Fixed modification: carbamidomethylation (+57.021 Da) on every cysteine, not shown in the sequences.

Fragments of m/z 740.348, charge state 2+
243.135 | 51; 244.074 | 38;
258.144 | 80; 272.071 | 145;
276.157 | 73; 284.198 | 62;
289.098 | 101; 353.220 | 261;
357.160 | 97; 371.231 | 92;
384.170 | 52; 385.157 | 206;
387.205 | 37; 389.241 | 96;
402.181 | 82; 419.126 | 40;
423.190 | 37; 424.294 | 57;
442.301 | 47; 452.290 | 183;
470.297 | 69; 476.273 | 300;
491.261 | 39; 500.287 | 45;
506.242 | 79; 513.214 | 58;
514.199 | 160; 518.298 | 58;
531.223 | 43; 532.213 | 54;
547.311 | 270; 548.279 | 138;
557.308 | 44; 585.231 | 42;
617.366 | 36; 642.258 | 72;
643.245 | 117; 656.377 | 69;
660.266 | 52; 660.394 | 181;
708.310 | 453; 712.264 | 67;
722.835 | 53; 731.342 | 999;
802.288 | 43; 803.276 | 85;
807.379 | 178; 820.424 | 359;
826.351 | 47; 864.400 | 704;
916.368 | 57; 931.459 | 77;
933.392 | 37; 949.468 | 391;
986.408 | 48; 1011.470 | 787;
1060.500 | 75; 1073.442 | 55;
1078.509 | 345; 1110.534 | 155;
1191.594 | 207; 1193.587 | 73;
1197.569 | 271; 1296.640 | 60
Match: QCLEECLASLEK - 99%
PTMs: only the fixed ones
Monoisotopic mass: 1478.6745 Da
Share of listed intensity explained: 53%
Bonds covered: 9 of 11
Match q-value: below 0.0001
Measured neutral mass: 1478.681 Da
Residues whose order the peaks leave open: Q1-C2, E11-K12
Ions assigned:
243.135 internal-LE
258.144 y2-H2O
272.071 b2-NH3
276.157 y2
289.098 b2
371.231 y3-H2O
384.170 b3-H2O
385.157 b3-NH3
389.241 y3
402.181 b3
419.126 internal-EEC
476.273 y4
513.214 b4-H2O
514.199 b4-NH3
531.223 b4
547.311 y5
642.258 b5-H2O
643.245 b5-NH3
660.266 b5
660.394 y6
731.342 precursor-H2O++
802.288 b6-H2O
803.276 b6-NH3
820.424 y7
931.459 y8-H2O
933.392 b7
949.468 y8
986.408 b8-H2O
1060.500 y9-H2O
1073.442 b9-H2O
1078.509 y9
1191.594 y10
Another precursor seems to contribute: ALVSVFGVCGSQTR (2+), giving b3 284.198, b5 470.297, y4 491.261, y5 548.279, b6 617.366, y6 708.310, y7 807.379, y8 864.400, y9 1011.470, y10 1110.534, y11 1197.569, y12 1296.640

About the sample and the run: The sample was sourced from Adineta vaga. Experimental condition: material: whole animal soluble protein extract. The proteins were cleaved with trypsin. What were the spectra measured on? timsTOF Pro.